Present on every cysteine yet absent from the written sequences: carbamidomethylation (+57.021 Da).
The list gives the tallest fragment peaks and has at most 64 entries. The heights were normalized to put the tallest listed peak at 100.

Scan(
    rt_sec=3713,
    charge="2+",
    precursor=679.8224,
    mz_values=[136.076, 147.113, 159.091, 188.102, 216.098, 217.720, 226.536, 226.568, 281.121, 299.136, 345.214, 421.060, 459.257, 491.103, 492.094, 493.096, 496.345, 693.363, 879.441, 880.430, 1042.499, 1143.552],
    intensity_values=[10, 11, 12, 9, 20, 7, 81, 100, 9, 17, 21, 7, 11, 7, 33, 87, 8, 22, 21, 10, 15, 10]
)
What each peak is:
136.076 Imm-Y
147.113 y1
159.091 Imm-W
188.102 a2
216.098 b2
299.136 b3-H2O
345.214 y3
459.257 y4
693.363 y6
879.441 y7
1042.499 y8
1143.552 y9
Peptide: NTTYWSFNPTK
Confidence: high, 99%
Formula: C63H87N15O19; Precursor error: -0.0 ppm; Cleavages seen: 7 of 10; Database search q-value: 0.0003; Source protein: ABC-type sugar transport system, periplasmic component (Ferpe_0452, H9UAP9); Neutral mass: 1357.630 Da; Residues whose order the peaks leave open: N1-T2, S6-F7, P9-T10

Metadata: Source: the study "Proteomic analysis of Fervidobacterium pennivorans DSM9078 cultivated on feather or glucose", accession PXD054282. The sample was obtained from Fervidobacterium pennivorans DSM 9078. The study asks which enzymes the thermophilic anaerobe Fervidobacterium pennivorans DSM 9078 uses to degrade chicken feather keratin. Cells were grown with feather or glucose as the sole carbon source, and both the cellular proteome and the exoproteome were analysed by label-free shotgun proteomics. Conditions of this sample: strain: DSM 9078; genome: CP003260. The digesting enzyme was trypsin. Instrument used: Orbitrap Exploris 480.